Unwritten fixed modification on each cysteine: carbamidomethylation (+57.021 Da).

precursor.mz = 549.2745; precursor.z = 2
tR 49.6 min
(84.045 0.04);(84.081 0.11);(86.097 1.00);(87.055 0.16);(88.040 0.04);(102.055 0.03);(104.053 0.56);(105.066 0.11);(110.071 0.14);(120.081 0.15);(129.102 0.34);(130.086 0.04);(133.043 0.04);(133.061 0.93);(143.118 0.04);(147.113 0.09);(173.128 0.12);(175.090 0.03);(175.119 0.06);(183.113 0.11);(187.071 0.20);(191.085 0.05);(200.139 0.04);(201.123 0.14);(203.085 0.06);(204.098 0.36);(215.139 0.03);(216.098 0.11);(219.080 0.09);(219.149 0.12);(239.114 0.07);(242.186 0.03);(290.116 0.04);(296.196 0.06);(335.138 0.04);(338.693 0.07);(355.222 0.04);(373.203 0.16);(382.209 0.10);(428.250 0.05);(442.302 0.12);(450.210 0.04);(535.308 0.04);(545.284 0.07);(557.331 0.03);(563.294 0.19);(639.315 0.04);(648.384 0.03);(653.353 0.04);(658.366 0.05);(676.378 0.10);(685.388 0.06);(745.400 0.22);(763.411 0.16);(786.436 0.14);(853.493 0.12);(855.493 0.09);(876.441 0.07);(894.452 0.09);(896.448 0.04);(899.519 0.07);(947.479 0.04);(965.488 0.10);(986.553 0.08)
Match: HTGPGILSMAN
How sure: good
Next best: HTGPGLLSMAN, speculative
I/L variants: identical fragment masses.
Mods: none | Precursor mass error: +0.8 ppm | Explained intensity: 69% | Bond coverage: 7 of 10 | Observed mass: 1096.534 Da | Order taken from the database: H1-T2, G3-G5
Ions assigned, assuming the first:
mz,ion
86.097,Imm-L/I
87.055,Imm-N
104.053,Imm-M
110.071,Imm-H
133.061,y1
173.128,LS-CO internal
175.090,MA-CO internal
183.113,LS-H2O internal
187.071,y2-NH3
191.085,SM-CO internal
201.123,LS internal
203.085,MA internal
204.098,y2
219.080,SM internal
239.114,b2
290.116,SMA internal
335.138,y3
338.693,b7^2
373.203,b8-H2O^2
382.209,b8^2
450.210,b5
545.284,b6-H2O
563.294,b6
648.384,a7
658.366,b7-H2O
676.378,b7
745.400,b8-H2O
763.411,b8
876.441,b9-H2O
894.452,b9
947.479,b10-H2O
965.488,b10

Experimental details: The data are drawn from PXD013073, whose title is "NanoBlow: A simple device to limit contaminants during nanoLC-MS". organism=Mus musculus. Enzyme used for proteolysis: trypsin. Fragmentation by HCD; spectra measured on Q Exactive.